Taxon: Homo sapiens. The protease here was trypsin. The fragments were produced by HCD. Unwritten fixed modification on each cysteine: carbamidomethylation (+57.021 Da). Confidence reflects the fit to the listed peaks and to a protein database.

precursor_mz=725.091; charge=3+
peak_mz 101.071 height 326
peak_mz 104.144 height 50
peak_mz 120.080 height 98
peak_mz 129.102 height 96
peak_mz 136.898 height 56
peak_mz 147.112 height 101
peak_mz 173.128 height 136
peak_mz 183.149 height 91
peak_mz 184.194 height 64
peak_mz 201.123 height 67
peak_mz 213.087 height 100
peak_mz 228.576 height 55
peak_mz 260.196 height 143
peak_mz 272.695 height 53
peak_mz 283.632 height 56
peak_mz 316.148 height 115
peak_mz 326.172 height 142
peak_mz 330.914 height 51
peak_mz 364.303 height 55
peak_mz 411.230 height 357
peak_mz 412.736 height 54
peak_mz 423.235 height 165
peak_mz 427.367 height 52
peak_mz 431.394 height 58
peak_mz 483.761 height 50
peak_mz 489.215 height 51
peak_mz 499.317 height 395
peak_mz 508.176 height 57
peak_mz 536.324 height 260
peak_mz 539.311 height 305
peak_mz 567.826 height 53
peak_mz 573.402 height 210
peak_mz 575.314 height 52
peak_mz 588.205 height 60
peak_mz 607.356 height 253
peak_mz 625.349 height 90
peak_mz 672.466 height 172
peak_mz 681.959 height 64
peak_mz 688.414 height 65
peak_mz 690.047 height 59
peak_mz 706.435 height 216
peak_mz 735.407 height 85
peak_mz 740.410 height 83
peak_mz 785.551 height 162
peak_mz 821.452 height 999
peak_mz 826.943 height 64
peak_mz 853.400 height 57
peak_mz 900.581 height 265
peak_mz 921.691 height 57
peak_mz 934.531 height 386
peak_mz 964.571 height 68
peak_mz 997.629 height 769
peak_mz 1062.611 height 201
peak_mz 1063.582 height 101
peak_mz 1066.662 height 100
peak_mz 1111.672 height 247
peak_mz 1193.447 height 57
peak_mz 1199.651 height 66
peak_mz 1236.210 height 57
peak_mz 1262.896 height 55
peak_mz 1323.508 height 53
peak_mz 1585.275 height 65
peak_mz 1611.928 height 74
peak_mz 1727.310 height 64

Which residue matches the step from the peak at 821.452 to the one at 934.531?
Here the gap is 113.079, a match for leucine or isoleucine (L/I) with its residue mass of 113.084.

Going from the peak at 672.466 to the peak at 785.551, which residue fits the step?
Peak-to-peak difference 113.085; matches leucine or isoleucine (L/I), residue mass 113.084.

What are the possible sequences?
{"TALHLAVDLQNPDLVSLLLK": "99%"}

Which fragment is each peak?
immonium Q	101.07
y1-H2O	129.10
y1	147.11
SL-CO internal	173.13
SL internal	201.12
PD internal	213.09
y2	260.20
PDL internal	326.17
b8(2+)	411.23
b4	423.24
y9(2+)	499.32
b5	536.32
y5	573.40
b6	607.36
y6	672.47
b7-H2O	688.41
b7	706.44
y7	785.55
b8	821.45
y8	900.58
b9	934.53
y9	997.63
b10	1062.61
y10	1111.67

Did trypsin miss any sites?
No missed cleavages.

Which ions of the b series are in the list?
b4, b5, b6, b7, b8, b9 and b10.

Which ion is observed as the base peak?
m/z 821.452 is labelled b8, which refers to the first 8 residues (TALHLAVD), charge 1+.

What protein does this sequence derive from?
NF-kappa-B inhibitor alpha (NFKBIA, P25963), residues 219 to 238.